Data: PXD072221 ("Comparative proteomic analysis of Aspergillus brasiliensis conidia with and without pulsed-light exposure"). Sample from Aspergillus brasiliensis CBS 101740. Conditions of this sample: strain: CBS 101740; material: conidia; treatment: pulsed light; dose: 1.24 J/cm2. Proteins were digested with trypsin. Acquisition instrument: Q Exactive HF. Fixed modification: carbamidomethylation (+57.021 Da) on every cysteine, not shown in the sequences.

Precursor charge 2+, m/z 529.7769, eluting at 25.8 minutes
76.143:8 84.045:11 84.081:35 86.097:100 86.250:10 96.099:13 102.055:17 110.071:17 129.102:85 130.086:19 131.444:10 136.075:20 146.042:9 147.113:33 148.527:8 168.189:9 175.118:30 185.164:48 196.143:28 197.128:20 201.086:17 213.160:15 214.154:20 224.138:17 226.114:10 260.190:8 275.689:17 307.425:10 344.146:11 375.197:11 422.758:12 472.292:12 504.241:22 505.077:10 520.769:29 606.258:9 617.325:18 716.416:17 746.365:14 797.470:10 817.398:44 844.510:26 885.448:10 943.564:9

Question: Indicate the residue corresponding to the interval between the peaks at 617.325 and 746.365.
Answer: The interval measures 129.040 and matches glutamate (E), residue mass 129.043.

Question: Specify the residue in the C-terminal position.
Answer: The residue is arginine (R).

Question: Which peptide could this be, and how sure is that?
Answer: QLAEIEAER
Estimated confidence: almost certain

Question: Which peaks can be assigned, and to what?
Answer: 86.097 [imm(L/I)] | 817.398 [y7] | 175.118 [y1] | 520.769 [prec-H2O^2] | 504.241 [y4] | 214.154 [a2] | 617.325 [y5] | 224.138 [b2-H2O] | 102.055 [imm(E)] | 746.365 [y6] | 375.197 [y3] | 84.045 [imm(E-H2O)]

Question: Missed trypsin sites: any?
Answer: Count: 0.

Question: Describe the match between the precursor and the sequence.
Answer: From the calculated m/z, 529.7775, an error of -1.1 ppm follows.

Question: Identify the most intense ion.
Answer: The annotation at m/z 86.097 is imm(L/I), which stands for the immonium ion of leucine or isoleucine.